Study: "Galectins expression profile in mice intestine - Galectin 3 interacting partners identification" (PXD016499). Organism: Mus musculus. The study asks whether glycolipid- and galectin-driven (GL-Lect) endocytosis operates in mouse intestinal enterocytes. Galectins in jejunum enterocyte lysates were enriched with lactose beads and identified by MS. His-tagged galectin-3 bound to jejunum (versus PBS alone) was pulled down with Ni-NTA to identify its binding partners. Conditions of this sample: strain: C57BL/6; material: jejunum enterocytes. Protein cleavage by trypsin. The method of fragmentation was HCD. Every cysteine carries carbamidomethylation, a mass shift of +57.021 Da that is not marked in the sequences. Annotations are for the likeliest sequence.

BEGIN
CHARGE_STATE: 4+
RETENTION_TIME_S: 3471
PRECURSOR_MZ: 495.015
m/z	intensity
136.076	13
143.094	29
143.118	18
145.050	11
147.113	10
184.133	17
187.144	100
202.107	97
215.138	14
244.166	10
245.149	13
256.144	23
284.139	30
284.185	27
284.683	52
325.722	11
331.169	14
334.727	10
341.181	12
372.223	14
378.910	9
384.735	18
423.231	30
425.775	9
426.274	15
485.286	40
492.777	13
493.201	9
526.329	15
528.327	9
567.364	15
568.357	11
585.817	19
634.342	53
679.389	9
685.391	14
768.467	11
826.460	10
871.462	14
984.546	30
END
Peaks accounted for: nothing assigned
Peptide candidates: unknown
Neutral mass: 1976.031 Da